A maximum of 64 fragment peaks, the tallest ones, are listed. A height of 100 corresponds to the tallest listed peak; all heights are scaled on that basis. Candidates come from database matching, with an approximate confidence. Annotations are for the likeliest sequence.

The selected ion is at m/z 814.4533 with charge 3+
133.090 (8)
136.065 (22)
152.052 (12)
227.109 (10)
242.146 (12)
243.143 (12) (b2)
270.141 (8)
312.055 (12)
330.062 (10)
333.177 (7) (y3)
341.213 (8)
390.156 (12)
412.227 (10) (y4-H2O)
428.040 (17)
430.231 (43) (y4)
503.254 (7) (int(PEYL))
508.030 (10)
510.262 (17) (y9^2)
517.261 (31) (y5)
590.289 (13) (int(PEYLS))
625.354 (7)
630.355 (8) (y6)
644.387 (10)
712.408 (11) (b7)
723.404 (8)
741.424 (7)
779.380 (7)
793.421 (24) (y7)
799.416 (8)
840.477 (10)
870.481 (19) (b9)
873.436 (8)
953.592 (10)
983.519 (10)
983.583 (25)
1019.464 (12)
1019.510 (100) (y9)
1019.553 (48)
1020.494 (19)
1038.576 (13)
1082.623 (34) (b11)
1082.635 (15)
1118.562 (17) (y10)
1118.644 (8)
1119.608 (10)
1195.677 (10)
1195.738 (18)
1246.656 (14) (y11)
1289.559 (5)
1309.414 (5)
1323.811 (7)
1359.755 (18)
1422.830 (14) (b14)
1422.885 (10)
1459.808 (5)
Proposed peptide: NKPATLSTGLVIQVPEYLSPGEK - 99%
Modified residues: none
Monoisotopic mass: 2440.3213 Da
From protein: Elongation factor P-like protein (yeiP, P0A6P0)
Protein positions: 153-175
Order not shown by the fragments: N1-K2, P3-S7, T8-G9, L10-V11, P15-E16, G21-K23

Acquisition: Organism: Escherichia coli. Sample conditions: extract: phosphopeptide enrichment. Proteins were proteolysed with trypsin. Acquired on TripleTOF 5600.